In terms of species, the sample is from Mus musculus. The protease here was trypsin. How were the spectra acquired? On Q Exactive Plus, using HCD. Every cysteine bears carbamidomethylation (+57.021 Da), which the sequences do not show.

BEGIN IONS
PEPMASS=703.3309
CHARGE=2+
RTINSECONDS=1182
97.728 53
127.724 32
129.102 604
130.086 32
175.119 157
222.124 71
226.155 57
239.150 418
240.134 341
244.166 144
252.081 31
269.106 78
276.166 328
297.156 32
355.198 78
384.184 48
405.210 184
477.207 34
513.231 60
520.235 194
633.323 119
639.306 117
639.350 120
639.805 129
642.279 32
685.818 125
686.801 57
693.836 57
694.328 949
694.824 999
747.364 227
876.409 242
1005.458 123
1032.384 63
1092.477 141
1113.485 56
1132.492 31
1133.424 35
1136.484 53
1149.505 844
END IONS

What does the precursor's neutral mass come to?
Neutral mass: 1404.647 Da; formula: (m/z − 1.00728) × 2.

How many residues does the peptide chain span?
A total of 12 residues.

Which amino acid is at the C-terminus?
R, arginine.

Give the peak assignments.
m/z 175.119: y1 +R
m/z 276.166: y2 +T
m/z 405.210: y3 +E
m/z 520.235: y4 +D
m/z 633.323: y5 +L
m/z 747.364: y6 +N
m/z 876.409: y7 +E
m/z 1005.458: y8 +E
m/z 1092.477: y9 +S
m/z 1149.505: y10 +G
m/z 639.306: y11++ +K
m/z 1132.492: y10-NH3
m/z 239.150: b2-H2O
m/z 240.134: b2-NH3
m/z 297.156: b3-NH3
m/z 384.184: b4-NH3
m/z 513.231: b5-NH3
m/z 642.279: b6-NH3
m/z 1113.485: b10-NH3
m/z 694.328: p-H2O++
m/z 694.824: p-NH3++
m/z 639.805: y11++ 13C

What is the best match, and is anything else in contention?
{"QKGSEENLDETR": 0.99}

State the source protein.
Alpha-adducin (Add1, Q9QYC0), residues 583 to 594.

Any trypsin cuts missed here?
1 missed, following K2.